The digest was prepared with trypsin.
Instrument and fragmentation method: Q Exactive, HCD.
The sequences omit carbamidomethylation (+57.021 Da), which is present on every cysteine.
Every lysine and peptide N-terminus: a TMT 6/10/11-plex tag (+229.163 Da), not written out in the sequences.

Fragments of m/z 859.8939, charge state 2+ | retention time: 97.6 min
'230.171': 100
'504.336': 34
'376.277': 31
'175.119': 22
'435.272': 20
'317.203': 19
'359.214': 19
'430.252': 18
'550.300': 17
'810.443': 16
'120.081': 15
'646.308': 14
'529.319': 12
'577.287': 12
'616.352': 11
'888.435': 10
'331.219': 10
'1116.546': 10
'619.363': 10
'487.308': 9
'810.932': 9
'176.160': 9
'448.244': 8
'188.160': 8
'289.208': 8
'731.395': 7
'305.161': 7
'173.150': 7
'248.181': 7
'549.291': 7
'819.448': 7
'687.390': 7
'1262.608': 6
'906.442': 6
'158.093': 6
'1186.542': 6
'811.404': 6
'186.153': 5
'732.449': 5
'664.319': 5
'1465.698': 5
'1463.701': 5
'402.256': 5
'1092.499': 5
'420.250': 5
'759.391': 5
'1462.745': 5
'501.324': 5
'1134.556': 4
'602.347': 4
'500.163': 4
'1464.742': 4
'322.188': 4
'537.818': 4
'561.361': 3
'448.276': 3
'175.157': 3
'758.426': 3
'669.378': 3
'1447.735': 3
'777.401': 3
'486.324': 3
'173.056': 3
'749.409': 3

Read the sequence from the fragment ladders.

Neutral mass 1717.773 Da (precursor m/z 859.8939, 2+).

From the C-terminus, the y series, with water plus one proton (19.018) as its origin:
y1 175.119: +156.101 = R
y2 322.188: +147.069 = F
y3 435.272: +113.084 = L/I
y4 550.300: +115.028 = D
How far from the last y ion to MH+? 1168.48 = residues not identified by this step

b ions: N-terminus first, starting mass one proton (1.007):
b1 359.214: +358.207 = E with the terminal +229.16
b2 430.252: +71.038 = A
b3 529.319: +99.067 = V
b4 616.352: +87.033 = S
b5 687.390: +71.038 = A
b6 758.426: +71.036 = A

Across the two ladders, b 758.426 to the complement of y 550.300: 411.06 = residues not identified by this step

These steps get as far as EAVSAA[gap 411.06]DLFR, leaving the gaps open. Any L could be I.

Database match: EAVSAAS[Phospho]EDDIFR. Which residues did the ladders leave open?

411.06 = S[Phospho]ED (calculated 411.068)
Total: 1717.776 Da calculated, 1717.773 Da from the precursor.

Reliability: 99%
Ions assigned: y1 = 175.119, y2 = 322.188, y3 = 435.272, y4 = 550.300, b1 = 359.214, b2 = 430.252, b3 = 529.319, b4 = 616.352, b5 = 687.390, b6 = 758.426, y1-NH3 = 158.093, y2-NH3 = 305.161, y10-H3PO4 = 1092.499, y12-H3PO4 = 1262.608, b5-H2O = 669.378, b10-H3PO4 = 1186.542, a1 = 331.219, a2 = 402.256, a3 = 501.324, immonium F = 120.081, tag ion = 230.171